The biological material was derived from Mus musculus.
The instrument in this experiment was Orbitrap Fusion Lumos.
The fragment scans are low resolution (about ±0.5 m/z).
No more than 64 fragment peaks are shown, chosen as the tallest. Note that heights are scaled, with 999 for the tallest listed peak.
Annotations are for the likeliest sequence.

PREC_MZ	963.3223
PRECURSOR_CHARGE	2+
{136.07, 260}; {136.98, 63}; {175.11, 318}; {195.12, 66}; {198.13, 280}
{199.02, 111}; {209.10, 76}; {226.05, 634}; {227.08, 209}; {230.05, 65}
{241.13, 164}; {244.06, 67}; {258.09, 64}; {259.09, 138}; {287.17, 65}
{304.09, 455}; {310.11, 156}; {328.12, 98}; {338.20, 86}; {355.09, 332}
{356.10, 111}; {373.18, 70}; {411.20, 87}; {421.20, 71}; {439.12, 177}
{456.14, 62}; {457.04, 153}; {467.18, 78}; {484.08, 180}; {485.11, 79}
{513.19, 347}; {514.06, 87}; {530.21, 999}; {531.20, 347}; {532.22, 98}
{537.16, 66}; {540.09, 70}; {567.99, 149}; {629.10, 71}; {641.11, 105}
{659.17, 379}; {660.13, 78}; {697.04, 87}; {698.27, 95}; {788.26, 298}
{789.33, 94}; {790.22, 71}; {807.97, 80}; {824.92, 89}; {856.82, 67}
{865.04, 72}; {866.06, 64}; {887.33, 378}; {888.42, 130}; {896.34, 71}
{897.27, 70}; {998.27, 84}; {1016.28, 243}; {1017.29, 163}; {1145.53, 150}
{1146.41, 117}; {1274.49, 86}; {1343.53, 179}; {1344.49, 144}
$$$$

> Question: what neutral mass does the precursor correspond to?
1924.630 Da [(m/z − 1.00728) × 2].

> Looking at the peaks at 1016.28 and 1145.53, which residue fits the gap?
Observed 129.25, residue mass 129.04, matched to glutamate (E).

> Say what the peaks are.
530.21	b5
659.17	b6
887.33	b8
513.19	b5-NH3
531.20	b5+i
1016.28	b9
1343.53	b12-H3PO4
1017.29	b9+i
1145.53	b10
1344.49	b12-H3PO4+i
888.42	b8+i
1146.41	b10+i
641.11	b6-H2O
514.06	b5-NH3+i
411.20	b4-H2O
338.20	y2-H2O
998.27	b9-H2O
467.18	y3-H2O
660.13	b6+i
258.09	y2-H3PO4

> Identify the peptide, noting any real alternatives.
  ANQDTEMPEES(+79.97)EES(+79.97)K(+42.01) (confidence 0.99)

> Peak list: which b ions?
b5, b6, b8, b9 and b10.

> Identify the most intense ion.
m/z 530.21 = b5; the first 5 residues (ANQDT), charge 1+.